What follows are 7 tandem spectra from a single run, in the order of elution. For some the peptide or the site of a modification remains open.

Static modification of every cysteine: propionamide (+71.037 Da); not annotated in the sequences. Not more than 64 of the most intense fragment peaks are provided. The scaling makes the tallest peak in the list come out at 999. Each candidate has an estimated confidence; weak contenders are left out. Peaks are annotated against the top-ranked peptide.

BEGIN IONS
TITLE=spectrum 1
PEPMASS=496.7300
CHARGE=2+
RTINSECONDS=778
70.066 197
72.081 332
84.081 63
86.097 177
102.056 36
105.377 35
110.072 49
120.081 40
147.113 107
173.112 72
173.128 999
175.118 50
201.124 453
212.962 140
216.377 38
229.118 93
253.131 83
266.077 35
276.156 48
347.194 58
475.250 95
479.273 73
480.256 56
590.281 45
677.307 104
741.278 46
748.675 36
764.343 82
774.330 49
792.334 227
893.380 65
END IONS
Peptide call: unidentified

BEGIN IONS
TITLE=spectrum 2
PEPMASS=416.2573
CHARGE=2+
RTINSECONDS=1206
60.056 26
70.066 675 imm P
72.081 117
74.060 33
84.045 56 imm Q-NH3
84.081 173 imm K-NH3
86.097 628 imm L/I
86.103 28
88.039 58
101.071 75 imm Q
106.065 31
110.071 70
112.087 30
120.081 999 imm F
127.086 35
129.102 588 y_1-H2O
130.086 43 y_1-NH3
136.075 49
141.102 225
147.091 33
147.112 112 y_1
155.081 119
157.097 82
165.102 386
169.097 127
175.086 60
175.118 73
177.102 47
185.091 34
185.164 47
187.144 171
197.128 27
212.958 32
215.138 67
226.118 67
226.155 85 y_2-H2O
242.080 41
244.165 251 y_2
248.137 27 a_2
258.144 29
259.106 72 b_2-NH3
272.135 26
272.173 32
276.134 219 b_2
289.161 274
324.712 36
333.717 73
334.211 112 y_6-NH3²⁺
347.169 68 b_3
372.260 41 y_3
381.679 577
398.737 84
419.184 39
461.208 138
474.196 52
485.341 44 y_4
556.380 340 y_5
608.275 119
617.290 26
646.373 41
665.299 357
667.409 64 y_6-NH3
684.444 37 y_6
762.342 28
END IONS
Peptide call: FQALKPK
Match probability: 95%
Mass error: -1.7 ppm
Bonds covered: 6 of 6
Probably mixed in: APGFGDNR, charge 2, m/z 417.20; its peaks: 169.097 -> b_2, 175.118 -> y_1, 226.118 -> b_3, 289.161 -> y_2, 461.208 -> y_4, 608.275 -> y_5, 665.299 -> y_6

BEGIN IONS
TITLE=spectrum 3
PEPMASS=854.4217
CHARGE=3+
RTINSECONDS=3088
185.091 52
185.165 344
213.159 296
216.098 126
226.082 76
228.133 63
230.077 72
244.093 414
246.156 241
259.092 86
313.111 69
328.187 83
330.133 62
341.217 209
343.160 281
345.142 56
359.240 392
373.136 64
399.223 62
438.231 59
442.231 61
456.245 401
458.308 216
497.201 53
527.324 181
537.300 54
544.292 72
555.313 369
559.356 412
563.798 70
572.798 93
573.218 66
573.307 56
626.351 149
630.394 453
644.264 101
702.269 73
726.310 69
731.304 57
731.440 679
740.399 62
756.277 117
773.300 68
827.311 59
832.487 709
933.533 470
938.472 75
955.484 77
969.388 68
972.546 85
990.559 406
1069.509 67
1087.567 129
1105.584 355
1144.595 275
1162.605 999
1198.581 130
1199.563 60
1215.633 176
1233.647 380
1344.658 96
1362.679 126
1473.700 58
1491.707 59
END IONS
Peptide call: unknown

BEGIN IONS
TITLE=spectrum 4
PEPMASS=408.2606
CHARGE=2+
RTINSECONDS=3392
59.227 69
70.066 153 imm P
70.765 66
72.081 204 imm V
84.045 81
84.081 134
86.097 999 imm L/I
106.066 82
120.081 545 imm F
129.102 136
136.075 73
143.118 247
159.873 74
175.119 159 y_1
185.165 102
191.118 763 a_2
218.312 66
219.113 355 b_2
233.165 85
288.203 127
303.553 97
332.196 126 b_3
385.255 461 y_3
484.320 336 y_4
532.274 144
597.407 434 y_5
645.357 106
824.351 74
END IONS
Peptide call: FALVLPR
Match probability: 45%

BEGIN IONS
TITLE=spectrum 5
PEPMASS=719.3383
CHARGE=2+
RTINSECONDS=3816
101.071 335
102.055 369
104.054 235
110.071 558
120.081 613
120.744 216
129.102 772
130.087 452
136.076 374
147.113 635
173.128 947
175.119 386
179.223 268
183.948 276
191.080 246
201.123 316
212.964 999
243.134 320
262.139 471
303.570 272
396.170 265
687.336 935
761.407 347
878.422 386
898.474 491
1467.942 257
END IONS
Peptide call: unidentified

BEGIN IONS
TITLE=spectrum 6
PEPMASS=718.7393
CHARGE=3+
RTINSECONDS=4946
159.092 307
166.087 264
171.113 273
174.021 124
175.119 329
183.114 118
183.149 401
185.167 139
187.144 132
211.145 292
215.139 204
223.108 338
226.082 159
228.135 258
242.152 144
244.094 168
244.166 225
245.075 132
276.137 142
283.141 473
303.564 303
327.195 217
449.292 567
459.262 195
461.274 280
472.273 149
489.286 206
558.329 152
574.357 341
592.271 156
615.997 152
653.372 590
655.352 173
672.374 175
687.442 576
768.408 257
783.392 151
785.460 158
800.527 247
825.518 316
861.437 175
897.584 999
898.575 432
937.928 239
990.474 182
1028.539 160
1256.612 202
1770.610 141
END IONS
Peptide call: unknown
Some peaks fit a peptide that may have been co-isolated: FPTLVNINENNPLLINSIK, charge 3, m/z 718.40; its peaks: 459.262 -> b_4, 461.274 -> y_4, 558.329 -> b_5, 574.357 -> y_5, 672.374 -> b_6, 687.442 -> y_6, 785.460 -> b_7, 800.527 -> y_7, 1028.539 -> b_9

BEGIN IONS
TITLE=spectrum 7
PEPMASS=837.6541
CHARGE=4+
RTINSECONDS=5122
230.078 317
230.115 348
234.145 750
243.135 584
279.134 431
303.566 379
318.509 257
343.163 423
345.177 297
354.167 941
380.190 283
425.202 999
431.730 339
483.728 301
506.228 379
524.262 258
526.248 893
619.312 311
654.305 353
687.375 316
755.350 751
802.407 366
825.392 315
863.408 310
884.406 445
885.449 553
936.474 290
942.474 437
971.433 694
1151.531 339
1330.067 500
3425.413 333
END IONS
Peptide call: no reliable match

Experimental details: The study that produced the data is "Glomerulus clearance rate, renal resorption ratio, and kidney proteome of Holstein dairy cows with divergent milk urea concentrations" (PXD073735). Taxonomy: Bos taurus. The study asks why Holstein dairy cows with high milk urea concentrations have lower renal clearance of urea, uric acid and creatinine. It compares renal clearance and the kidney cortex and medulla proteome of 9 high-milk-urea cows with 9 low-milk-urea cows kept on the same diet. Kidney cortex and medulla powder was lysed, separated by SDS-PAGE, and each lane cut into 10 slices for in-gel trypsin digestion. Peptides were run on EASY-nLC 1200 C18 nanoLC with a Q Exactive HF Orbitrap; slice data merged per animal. Recorded for this sample: strain: German Holstein; material: kidney cortex and medulla; medium: total mixed ration, 15% crude protein. Enzyme: trypsin. For these measurements the instrument was Q Exactive HF.